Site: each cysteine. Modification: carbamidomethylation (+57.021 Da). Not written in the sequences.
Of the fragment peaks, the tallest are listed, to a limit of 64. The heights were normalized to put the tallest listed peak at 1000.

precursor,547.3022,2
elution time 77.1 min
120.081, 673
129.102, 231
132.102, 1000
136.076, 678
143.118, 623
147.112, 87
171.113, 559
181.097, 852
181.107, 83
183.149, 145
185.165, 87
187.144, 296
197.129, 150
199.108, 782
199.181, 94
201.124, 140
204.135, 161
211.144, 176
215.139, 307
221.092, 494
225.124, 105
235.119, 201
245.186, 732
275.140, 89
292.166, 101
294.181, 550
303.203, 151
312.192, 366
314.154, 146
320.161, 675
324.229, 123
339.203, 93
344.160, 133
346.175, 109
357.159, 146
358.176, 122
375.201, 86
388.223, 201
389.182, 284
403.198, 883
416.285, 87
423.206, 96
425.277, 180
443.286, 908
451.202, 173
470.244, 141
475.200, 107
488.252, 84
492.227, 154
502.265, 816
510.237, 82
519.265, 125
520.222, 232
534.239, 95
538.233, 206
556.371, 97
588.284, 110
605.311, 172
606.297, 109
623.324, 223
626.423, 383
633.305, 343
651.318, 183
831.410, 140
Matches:
1. YGVMSIPTLL | near certain
Modifications: none; Chemical formula: C51H84N10O14S; Error: +0.8 ppm; Explained intensity: 41%; Cleavages seen: 7 of 9; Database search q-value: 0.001; Taxon: Dehalobacter restrictus; Specificity: one end was not made by the enzyme
Identified fragments:
132.102  y1
136.076  imm Y
221.092  b2
245.186  y2
292.166  a3
294.181  internal-IPT-H2O
312.192  internal-IPT
320.161  b3
423.206  a4
425.277  y4-H2O
443.286  y4
451.202  b4
510.237  a5
520.222  b5-H2O
538.233  b5
556.371  y5
623.324  a6
633.305  b6-H2O
651.318  b6
831.410  b8-H2O

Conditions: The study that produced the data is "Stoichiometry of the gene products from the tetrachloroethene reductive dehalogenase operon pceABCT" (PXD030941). The sample was obtained from Dehalobacter restrictus. Enzyme used for proteolysis: trypsin. Instrument and fragmentation method: Orbitrap Exploris 480, HCD.